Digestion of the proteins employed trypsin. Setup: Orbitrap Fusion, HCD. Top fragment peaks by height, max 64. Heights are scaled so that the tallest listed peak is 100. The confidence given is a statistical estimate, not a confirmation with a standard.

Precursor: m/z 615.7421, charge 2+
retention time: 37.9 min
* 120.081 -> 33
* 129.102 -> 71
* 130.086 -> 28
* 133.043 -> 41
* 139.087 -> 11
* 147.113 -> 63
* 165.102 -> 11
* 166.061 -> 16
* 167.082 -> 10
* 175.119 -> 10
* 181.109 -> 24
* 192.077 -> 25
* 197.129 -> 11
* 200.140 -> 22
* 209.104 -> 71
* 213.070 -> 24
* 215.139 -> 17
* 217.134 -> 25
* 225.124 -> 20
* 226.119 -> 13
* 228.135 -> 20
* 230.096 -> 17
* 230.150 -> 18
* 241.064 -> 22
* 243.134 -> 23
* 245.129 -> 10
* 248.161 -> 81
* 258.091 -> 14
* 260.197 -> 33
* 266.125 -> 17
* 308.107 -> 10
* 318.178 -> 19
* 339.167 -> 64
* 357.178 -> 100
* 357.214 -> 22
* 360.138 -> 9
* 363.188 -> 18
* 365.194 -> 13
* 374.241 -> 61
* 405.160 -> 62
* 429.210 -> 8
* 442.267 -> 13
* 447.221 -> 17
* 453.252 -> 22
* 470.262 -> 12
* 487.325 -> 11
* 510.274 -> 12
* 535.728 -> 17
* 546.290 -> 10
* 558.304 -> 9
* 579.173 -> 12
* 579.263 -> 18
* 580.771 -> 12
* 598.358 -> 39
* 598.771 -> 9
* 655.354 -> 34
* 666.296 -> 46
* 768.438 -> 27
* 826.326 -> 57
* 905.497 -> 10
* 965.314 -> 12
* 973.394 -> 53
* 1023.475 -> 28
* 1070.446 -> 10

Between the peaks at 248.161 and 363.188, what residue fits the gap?
The spacing comes out at 115.027. That corresponds to aspartate (D), residue mass 115.027.

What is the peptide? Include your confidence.
C[Carbamidomethyl]PFC[Carbamidomethyl]SSEDTK
Confidence: 99%

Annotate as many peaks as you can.
248.161 (y2), 129.102 (y1-H2O), 147.113 (y1), 405.160 (b3), 826.326 (y7), 973.394 (y8), 666.296 (y6), 133.043 (a1), 120.081 (F immonium), 130.086 (y1-NH3), 363.188 (y3), 579.263 (y5), 230.150 (y2-H2O), 230.096 (a2), 535.728 (y9²⁺), 258.091 (b2), 965.314 (b8-H2O), 1070.446 (y9)
Apparently also in the isolation window: AHGFDSAVEGNK [z=2] - 209.104 (b2), 266.125 (b3), 318.178 (y3), 447.221 (y4), 546.290 (y5), 1023.475 (y10)